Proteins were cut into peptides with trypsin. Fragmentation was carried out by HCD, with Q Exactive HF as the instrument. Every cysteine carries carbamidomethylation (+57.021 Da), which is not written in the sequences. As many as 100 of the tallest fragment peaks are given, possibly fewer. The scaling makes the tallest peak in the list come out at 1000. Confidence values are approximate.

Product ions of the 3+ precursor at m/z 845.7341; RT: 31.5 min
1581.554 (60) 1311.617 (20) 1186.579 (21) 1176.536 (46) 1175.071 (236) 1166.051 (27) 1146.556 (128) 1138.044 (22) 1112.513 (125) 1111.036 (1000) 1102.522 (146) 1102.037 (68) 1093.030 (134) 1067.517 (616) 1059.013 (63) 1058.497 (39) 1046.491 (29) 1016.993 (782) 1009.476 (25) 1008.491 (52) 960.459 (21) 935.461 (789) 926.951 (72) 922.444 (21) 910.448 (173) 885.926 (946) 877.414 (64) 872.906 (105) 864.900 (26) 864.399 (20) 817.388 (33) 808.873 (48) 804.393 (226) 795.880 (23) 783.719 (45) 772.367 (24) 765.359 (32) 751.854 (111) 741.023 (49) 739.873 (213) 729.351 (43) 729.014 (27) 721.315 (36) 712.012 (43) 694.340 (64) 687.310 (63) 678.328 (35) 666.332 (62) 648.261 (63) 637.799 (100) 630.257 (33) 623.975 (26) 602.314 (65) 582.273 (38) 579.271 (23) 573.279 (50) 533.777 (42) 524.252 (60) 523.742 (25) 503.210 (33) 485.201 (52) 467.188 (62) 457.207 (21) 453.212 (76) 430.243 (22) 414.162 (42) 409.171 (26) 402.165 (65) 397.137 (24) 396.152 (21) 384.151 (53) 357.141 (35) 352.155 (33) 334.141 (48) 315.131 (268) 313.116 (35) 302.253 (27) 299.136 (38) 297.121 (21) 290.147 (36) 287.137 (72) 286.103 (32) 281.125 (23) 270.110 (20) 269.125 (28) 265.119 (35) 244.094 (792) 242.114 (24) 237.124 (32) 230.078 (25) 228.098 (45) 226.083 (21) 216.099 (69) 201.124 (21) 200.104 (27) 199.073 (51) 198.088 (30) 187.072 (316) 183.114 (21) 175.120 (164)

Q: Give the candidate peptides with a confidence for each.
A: DAGASTYVYEFQHRPSFSSVMR
Confidence: very high

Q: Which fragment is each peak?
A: y1 175.120, b2 187.072, internal AGA 200.104, a3 216.099, b3-H2O 226.083, internal TY-CO 237.124, b3 244.094, internal TY 265.119, a4 287.137, y5++ 290.147, b4-H2O 297.121, b4 315.131, b5-H2O 384.151, b5 402.165, internal SFSS 409.171, b6-H2O 485.201, b6 503.210, y9++ 533.777, y10++ 602.314, b7-H2O 648.261, y11++ 666.332, y12++ 739.873, y13-NH3++ 795.880, y13++ 804.393, y14-NH3++ 877.414, y14++ 885.926, y8 910.448, y15-NH3++ 926.951, y15++ 935.461, y16++ 1016.993, y17-NH3++ 1059.013, y17++ 1067.517, y18-H2O++ 1102.037, y18-NH3++ 1102.522, y18++ 1111.036, y19-NH3++ 1138.044, y19++ 1146.556, y20-H2O++ 1166.051, y20++ 1175.071, y10-NH3 1186.579

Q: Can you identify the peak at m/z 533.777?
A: The annotation at m/z 533.777 is y9++, which stands for the last 9 residues (RPSFSSVMR), charge 2+.

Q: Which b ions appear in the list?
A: b2, b3, b4, b5 and b6.